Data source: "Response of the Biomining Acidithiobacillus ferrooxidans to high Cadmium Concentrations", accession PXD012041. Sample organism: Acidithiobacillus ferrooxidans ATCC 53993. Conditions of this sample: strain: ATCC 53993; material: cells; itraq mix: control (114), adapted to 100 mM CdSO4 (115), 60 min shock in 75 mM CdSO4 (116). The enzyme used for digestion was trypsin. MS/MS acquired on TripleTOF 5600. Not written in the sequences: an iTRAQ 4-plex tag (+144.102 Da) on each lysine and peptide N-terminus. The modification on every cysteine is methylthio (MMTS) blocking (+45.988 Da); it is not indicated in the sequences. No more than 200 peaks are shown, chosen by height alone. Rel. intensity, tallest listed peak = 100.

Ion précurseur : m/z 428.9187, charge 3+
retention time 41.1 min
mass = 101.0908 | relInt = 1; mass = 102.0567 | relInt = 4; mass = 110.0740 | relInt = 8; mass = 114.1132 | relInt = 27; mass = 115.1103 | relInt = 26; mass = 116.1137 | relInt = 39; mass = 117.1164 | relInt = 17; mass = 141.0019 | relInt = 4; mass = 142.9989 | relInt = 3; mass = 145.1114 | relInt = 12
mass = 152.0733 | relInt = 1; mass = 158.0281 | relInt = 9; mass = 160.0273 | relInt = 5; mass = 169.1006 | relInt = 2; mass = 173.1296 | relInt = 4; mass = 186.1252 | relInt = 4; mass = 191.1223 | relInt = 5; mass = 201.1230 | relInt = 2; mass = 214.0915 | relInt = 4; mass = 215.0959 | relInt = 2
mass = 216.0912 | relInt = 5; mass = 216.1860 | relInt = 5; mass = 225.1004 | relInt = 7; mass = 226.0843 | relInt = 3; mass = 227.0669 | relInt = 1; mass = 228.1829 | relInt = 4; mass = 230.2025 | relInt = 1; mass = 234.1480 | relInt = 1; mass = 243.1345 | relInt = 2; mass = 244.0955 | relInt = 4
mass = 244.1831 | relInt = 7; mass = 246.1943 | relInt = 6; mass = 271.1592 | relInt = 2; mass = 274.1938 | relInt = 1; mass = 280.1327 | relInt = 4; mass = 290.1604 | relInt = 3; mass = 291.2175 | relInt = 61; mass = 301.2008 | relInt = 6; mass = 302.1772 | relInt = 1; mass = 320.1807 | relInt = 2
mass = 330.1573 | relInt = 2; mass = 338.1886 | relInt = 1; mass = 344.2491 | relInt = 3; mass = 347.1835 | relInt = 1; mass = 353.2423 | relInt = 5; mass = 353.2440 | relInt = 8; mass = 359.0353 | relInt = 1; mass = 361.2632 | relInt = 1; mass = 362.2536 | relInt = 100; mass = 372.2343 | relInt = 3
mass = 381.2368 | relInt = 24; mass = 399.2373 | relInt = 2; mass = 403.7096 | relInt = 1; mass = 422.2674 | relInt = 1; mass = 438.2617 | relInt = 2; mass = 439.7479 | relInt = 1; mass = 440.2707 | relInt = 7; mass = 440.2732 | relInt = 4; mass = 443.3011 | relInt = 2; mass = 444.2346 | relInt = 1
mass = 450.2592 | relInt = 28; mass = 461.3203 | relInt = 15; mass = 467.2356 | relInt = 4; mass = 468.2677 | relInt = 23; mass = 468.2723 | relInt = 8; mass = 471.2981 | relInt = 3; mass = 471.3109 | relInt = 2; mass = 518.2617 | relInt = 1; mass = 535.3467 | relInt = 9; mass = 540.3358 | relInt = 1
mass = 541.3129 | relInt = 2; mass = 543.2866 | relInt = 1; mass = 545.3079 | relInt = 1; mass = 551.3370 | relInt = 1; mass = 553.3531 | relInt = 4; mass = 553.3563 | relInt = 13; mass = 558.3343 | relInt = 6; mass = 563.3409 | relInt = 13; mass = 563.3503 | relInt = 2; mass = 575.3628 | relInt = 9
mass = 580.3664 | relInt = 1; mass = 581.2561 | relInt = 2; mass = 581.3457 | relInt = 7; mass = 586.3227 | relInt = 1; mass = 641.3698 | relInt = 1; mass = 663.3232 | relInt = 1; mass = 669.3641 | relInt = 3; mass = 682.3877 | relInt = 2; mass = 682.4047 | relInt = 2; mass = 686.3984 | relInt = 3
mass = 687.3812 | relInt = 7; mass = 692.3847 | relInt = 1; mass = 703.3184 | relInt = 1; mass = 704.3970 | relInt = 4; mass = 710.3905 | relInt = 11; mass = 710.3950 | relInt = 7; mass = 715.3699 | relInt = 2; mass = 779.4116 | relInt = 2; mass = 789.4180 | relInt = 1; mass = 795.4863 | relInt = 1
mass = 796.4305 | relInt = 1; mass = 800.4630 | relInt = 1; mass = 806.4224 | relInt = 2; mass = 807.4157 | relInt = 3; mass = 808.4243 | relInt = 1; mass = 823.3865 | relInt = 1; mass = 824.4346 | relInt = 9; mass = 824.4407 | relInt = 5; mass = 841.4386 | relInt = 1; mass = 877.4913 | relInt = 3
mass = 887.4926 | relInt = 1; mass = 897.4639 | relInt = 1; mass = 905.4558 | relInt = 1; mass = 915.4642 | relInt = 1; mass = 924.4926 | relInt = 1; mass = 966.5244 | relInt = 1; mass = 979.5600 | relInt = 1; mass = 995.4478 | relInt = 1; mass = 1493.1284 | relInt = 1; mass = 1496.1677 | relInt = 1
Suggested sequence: VHSLENVAK (almost certain)
PTMs: only the fixed ones
Molecular formula: C51[13C]6H97N15[15N]2O16
Precursor error: -7.7 ppm
Matched intensity: 69%
Neutral mass: 1283.734 Da
Residues the ladder does not order: V1-H2
What each peak is: 291.2175 = y1 +K | 362.2536 = y2 +A | 461.3203 = y3 +V | 575.3628 = y4 +N | 704.3970 = y5 +E | 302.1772 = y7(3+) +SL | 381.2368 = b2 +VH | 191.1223 = b2(2+) | 468.2677 = b3 +S | 581.3457 = b4 +L | 710.3950 = b5 +E | 824.4407 = b6 +N | 558.3343 = y4-NH3 | 686.3984 = y5-H2O | 687.3812 = y5-NH3 | 800.4630 = y6-NH3 | 887.4926 = y7-NH3 | 450.2592 = b3-H2O | 563.3409 = b4-H2O | 692.3847 = b5-H2O | 806.4224 = b6-H2O | 807.4157 = b6-NH3 | 216.1860 = a1 | 353.2423 = a2 | 440.2732 = a3 | 553.3563 = a4 | 682.4047 = a5 | 173.1296 = internal SL-CO | 201.1230 = internal SL | 225.1004 = internal HS | 243.1345 = internal LE | 110.0740 = H immonium | 114.1132 = reporter ion | 115.1103 = reporter ion | 116.1137 = reporter ion | 117.1164 = reporter ion | 808.4243 = b6-NH3 13C